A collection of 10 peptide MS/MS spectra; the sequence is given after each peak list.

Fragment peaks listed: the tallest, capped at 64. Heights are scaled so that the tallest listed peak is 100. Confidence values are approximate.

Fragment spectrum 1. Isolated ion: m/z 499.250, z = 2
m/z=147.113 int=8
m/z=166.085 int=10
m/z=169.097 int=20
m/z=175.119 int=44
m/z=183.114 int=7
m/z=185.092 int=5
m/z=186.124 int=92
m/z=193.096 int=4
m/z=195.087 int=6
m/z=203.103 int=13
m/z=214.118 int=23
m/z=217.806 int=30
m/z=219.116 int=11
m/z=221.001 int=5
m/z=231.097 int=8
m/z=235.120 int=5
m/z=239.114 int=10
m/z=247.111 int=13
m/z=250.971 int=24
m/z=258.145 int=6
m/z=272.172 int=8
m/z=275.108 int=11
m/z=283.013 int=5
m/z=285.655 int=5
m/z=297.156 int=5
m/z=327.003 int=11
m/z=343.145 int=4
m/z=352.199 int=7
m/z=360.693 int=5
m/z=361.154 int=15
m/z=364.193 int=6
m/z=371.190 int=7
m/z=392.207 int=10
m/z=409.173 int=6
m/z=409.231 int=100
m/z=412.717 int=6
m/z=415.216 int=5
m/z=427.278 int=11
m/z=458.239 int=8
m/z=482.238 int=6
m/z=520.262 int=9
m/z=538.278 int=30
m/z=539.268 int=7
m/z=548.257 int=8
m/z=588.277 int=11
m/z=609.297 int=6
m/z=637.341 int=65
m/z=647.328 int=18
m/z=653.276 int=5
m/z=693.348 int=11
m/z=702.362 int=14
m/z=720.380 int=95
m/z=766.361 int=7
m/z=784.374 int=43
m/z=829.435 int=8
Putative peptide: NVM[Oxidation]VEPHR
ID confidence: 0.99
Peak labels: 175.12 -> y1; 186.12 -> a2; 214.12 -> b2; 219.12 -> int(VM[Oxidation]-28); 235.12 -> int(PH); 247.11 -> int(VM[Oxidation]); 297.16 -> b3-64; 343.15 -> b3-18; 361.15 -> b3; 392.21 -> y3-17; 409.23 -> y3; 520.26 -> y4-18; 538.28 -> y4; 637.34 -> y5; 720.38 -> y6-64; 766.36 -> y6-18; 784.37 -> y6

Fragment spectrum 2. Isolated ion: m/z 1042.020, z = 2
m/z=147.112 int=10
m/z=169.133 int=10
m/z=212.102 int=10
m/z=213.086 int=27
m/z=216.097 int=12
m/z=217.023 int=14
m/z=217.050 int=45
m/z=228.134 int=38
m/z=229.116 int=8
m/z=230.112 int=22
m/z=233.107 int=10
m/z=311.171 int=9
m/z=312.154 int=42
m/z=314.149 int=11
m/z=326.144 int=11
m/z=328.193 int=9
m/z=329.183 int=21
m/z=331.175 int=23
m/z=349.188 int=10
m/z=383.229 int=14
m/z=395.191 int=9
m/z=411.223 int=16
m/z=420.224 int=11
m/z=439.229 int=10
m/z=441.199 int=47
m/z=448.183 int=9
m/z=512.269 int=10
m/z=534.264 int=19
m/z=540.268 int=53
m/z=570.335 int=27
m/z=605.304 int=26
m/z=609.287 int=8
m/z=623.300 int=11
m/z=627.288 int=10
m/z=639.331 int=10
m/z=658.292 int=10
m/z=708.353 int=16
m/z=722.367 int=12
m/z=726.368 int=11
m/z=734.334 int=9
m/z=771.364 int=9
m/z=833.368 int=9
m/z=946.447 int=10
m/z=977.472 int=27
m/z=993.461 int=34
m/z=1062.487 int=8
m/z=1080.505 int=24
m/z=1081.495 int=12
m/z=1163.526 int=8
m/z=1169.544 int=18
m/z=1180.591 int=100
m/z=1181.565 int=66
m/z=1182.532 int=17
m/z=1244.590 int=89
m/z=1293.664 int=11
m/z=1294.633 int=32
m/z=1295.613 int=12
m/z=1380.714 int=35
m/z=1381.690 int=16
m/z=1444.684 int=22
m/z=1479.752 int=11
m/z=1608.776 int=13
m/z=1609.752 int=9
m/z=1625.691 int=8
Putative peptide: VPDVEVSLPSM[Oxidation]EVDVQAPR
ID confidence: 0.90
Peak labels: 169.13 -> a2; 312.15 -> b3; 383.23 -> a4; 411.22 -> b4; 441.20 -> int(PDVE); 512.27 -> a5; 540.27 -> b5; 570.34 -> y5; 639.33 -> b6; 708.35 -> b7-18; 726.37 -> b7; 1180.59 -> y11-64; 1244.59 -> y11; 1380.71 -> y13-64; 1444.68 -> y13

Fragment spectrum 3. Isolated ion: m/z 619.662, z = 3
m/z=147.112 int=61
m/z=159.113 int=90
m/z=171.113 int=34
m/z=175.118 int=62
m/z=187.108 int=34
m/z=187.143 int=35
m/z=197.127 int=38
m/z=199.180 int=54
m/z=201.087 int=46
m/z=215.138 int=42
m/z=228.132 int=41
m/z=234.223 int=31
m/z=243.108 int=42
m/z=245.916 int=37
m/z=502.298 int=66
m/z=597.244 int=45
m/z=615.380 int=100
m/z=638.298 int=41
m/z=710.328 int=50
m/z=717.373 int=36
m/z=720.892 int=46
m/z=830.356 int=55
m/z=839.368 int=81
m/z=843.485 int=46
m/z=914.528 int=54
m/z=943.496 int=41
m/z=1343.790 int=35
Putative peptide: SVQNDSQAIAEVLNQLK
ID confidence: 0.90
Peak labels: 147.11 -> y1; 159.11 -> a2; 187.11 -> b2; 502.30 -> y4; 615.38 -> y5; 830.36 -> b8; 843.49 -> y7; 914.53 -> y8

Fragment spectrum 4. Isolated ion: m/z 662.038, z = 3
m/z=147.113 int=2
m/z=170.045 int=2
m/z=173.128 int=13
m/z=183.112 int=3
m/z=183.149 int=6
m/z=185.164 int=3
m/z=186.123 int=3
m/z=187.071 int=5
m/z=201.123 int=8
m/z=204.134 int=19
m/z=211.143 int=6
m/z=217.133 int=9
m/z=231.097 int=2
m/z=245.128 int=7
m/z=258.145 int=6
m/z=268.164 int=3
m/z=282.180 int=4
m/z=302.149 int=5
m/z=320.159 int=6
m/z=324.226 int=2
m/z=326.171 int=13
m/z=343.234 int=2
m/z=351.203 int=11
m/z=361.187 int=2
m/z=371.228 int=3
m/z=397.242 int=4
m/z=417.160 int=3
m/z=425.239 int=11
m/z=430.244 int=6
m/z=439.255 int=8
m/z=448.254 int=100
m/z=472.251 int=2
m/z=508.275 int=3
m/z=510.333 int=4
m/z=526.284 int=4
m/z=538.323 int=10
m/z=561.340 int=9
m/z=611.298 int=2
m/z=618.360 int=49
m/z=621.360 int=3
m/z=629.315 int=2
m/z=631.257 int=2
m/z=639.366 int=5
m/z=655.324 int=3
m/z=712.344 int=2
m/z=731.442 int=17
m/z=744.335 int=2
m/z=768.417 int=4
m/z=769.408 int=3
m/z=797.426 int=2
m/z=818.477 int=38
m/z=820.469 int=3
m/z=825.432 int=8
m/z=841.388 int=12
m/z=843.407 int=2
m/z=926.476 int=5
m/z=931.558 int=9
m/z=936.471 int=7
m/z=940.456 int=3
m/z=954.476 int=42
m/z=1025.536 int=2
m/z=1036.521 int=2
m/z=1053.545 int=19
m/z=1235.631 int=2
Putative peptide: LPIDVTEGEVISLGLPFGK
ID confidence: 0.99
Peak labels: 147.11 -> y1; 173.13 -> int(VT-28); 183.11 -> int(VT-18); 183.15 -> a2; 186.12 -> y2-18; 187.07 -> int(EG); 201.12 -> int(VT); 204.13 -> y2; 211.14 -> b2; 217.13 -> int(PF-28); 231.10 -> int(TE); 245.13 -> int(PF); 258.15 -> int(SLG); 268.16 -> int(GLP); 302.15 -> int(PFG); 324.23 -> b3; 326.17 -> int(PID); 351.20 -> y3; 371.23 -> int(ISLG); 417.16 -> int(TEGE); 425.24 -> int(PIDV); 430.24 -> y4-18; 439.26 -> b4; 448.25 -> y4; 526.28 -> int(PIDVT); 538.32 -> b5; 561.34 -> y5; 618.36 -> y6; 621.36 -> b6-18; 639.37 -> b6; 731.44 -> y7; 768.42 -> b7; 818.48 -> y8; 825.43 -> b8; 926.48 -> a9; 931.56 -> y9; 936.47 -> b9-18; 954.48 -> b9; 1053.55 -> b10

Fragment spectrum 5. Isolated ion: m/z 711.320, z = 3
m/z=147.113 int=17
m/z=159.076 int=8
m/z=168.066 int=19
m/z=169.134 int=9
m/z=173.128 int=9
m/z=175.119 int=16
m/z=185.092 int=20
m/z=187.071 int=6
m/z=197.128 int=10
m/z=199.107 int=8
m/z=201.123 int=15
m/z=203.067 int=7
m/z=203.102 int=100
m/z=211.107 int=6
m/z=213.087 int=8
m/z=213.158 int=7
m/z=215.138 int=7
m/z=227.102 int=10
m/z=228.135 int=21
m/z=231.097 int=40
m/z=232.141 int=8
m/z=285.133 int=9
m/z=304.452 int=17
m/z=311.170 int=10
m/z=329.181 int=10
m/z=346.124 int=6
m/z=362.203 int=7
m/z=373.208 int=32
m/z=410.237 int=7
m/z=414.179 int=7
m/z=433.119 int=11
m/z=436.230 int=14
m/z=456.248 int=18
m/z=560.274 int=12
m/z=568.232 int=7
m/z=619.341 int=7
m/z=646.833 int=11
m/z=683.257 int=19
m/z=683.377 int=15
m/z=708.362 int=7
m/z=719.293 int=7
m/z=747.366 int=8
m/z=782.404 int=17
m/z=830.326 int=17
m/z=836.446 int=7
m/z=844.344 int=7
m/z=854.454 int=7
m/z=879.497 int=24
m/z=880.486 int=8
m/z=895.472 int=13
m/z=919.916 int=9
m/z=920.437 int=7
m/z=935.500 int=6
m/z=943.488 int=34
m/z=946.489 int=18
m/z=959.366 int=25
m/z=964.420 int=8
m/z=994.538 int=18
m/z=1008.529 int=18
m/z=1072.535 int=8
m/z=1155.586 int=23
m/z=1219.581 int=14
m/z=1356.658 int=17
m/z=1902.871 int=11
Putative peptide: TEDSDDIHFEPVVQM[Oxidation]PEK
ID confidence: 0.99
Peak labels: 147.11 -> y1; 203.10 -> a2; 213.09 -> b2-18; 231.10 -> b2; 346.12 -> b3; 373.21 -> y3; 414.18 -> int(HFE); 433.12 -> int(DSDD); 456.25 -> y4-64; 747.37 -> y6; 879.50 -> y8-64; 943.49 -> y8; 1008.53 -> y9-64; 1072.54 -> y9; 1356.66 -> y11

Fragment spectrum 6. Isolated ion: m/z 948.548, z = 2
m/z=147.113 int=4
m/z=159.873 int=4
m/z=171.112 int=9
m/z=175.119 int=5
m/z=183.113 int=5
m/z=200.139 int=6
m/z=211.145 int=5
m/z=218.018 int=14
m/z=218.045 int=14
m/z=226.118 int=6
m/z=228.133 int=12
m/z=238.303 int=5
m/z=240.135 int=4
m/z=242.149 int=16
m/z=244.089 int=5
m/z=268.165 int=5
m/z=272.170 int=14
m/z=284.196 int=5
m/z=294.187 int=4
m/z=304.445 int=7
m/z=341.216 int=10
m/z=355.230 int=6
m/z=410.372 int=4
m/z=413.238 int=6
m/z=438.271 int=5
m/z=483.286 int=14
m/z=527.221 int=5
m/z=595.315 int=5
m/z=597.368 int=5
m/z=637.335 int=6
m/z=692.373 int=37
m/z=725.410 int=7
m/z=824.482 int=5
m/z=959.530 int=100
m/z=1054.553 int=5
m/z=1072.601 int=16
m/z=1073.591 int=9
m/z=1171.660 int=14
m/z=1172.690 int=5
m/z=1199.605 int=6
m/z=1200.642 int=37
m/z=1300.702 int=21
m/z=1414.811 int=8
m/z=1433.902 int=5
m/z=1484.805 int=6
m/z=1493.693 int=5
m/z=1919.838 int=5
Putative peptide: AVLQALEVLPVAPPPEPR
ID confidence: 0.98
Peak labels: 171.11 -> b2; 175.12 -> y1; 211.15 -> int(LP); 242.15 -> int(LQ); 268.17 -> int(PVA); 272.17 -> y2; 284.20 -> b3; 341.22 -> int(VLQ); 413.24 -> int(ALEV); 483.29 -> b5; 595.32 -> y5; 692.37 -> y6; 725.41 -> b7; 824.48 -> b8; 959.53 -> y9; 1072.60 -> y10; 1171.66 -> y11; 1300.70 -> y12

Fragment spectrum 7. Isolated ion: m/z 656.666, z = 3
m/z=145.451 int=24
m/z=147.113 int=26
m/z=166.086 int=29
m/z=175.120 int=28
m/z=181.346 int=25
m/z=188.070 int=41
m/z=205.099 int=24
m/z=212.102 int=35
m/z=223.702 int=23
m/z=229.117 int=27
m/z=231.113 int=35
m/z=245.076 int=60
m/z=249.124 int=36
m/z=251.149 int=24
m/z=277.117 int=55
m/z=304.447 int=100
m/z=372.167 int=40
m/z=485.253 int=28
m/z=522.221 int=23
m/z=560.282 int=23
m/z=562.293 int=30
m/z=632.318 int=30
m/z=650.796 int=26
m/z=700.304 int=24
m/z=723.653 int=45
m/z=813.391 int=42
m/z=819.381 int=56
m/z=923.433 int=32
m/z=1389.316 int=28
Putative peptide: SFHIFYQLIEGASAEQK
ID confidence: 0.90
Peak labels: 147.11 -> y1; 372.17 -> b3; 485.25 -> b4; 562.29 -> y5; 632.32 -> b5; 819.38 -> y8; 923.43 -> b7

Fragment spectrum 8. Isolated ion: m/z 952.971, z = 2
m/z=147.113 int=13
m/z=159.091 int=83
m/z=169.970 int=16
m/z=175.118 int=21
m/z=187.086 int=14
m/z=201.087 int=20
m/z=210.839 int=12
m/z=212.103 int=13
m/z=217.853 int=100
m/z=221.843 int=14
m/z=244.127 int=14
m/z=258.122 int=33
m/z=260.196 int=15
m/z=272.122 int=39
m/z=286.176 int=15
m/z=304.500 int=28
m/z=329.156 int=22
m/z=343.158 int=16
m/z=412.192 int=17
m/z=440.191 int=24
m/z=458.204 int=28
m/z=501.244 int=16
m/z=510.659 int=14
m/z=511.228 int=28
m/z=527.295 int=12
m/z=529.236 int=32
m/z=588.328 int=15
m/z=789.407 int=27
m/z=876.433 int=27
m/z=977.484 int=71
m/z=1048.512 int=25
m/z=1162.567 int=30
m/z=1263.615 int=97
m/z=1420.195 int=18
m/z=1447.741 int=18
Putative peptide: EAAWAITNATSGGSAEQIK
ID confidence: 0.99
Peak labels: 147.11 -> y1; 159.09 -> imm. W; 201.09 -> b2; 244.13 -> a3; 258.12 -> int(AW); 260.20 -> y2; 272.12 -> b3; 286.18 -> int(AIT); 440.19 -> b4-18; 458.20 -> b4; 501.24 -> a5; 511.23 -> b5-18; 529.24 -> b5; 588.33 -> y5; 789.41 -> y8; 876.43 -> y9; 977.48 -> y10; 1048.51 -> y11; 1162.57 -> y12; 1263.62 -> y13; 1447.74 -> y15

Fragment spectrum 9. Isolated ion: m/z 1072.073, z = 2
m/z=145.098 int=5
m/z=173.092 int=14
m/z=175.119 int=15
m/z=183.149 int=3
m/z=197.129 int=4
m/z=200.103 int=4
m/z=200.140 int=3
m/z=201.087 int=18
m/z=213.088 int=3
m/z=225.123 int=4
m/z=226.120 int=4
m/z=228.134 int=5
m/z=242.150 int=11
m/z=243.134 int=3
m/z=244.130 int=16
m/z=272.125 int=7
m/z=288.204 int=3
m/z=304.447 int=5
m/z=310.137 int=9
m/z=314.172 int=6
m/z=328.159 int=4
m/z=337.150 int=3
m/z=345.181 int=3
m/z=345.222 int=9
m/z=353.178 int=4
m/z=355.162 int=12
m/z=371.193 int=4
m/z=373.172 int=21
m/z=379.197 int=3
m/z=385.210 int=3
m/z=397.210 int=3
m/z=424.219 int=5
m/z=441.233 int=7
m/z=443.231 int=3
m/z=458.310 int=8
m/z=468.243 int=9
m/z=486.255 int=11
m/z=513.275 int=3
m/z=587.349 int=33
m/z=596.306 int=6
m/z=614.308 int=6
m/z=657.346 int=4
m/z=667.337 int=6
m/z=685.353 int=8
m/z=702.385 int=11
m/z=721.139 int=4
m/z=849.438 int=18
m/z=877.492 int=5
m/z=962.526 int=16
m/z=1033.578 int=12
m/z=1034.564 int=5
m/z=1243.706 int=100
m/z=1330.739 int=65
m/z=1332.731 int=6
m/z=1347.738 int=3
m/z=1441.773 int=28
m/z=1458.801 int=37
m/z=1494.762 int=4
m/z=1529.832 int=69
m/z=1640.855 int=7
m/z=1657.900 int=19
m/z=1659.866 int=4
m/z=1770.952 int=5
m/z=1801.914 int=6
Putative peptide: GISDLAQHYLMRANITAIR
ID confidence: 0.90
Peak labels: 175.12 -> y1; 288.20 -> y2; 355.16 -> b4-18; 373.17 -> b4; 468.24 -> b5-18; 486.26 -> b5; 667.34 -> b7-18; 685.35 -> b7; 1034.56 -> y18-18^2; 1441.77 -> y12-17; 1458.80 -> y12; 1640.86 -> y14-17; 1657.90 -> y14

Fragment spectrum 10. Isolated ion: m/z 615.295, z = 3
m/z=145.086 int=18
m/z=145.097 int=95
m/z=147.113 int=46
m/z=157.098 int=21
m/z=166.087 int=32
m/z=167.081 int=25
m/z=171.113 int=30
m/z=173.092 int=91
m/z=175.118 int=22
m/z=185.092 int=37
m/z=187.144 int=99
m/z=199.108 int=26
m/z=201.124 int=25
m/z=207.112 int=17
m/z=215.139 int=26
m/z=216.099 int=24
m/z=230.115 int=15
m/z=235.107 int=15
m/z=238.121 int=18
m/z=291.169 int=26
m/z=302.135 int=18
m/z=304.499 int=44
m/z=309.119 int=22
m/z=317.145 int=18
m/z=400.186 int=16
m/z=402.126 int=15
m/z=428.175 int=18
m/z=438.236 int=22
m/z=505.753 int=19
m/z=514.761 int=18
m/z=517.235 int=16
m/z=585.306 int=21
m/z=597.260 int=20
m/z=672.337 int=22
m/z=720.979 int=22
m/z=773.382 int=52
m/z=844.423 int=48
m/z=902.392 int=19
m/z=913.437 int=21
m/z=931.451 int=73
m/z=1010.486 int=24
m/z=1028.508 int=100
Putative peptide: TAESQTPTPSATSFFSGK
ID confidence: 0.99
Peak labels: 145.10 -> a2; 147.11 -> y1; 157.10 -> int(PS-28); 167.08 -> int(PS-18); 171.11 -> int(TP-28); 173.09 -> b2; 185.09 -> int(PS); 199.11 -> int(TP); 207.11 -> int(SF-28); 216.10 -> int(SQ); 230.12 -> int(QT); 235.11 -> int(SF); 291.17 -> y3; 302.14 -> b3; 317.15 -> int(SQT); 438.24 -> y4; 505.75 -> y10-18^2; 514.76 -> y10^2; 517.24 -> b5; 585.31 -> y5; 672.34 -> y6; 773.38 -> y7; 844.42 -> y8; 913.44 -> b9; 931.45 -> y9; 1010.49 -> y10-18; 1028.51 -> y10

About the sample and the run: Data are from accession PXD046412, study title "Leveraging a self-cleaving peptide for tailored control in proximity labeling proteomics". Origin (species): Homo sapiens. Digestion enzyme: trypsin. Spectra were acquired on Q Exactive HF. The peak lists were processed by MaxQuant, which moves fragments of known charge to their 1+ m/z.